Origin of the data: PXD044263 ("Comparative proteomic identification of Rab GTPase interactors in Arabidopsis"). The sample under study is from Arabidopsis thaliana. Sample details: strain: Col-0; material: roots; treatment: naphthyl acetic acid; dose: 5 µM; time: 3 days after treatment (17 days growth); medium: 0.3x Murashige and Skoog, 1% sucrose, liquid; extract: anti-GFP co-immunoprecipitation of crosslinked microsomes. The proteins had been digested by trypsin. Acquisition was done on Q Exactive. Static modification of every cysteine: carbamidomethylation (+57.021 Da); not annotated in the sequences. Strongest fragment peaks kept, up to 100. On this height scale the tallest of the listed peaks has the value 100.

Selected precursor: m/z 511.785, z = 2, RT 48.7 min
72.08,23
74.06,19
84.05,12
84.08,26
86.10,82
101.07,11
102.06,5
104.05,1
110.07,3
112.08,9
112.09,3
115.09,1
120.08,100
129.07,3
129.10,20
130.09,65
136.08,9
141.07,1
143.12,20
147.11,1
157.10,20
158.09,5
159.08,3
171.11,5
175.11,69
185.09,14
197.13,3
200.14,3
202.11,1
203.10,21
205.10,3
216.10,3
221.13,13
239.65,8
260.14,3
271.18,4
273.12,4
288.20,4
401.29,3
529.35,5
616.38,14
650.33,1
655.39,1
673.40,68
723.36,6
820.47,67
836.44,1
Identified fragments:
- imm F, 120.08
- imm L/I, 86.10
- y6, 673.40
- y7, 820.47
- b2, 203.10
- a1, 74.06
- y5, 616.38
- b2-18, 185.09
- imm Q-17, 84.05
- imm Q, 101.07
- y1-17, 158.09
- y4, 529.35
- y2-17, 271.18
- internal GSQ, 273.12
- y2, 288.20
- internal FG, 205.10
- internal SQ, 216.10
- y3, 401.29
- imm R-17, 112.09
- y6-18, 655.39
Top hit: TTFGSQILR (almost certain, 99%)
Share of listed intensity explained: 58% | Observed mass: 1021.555 Da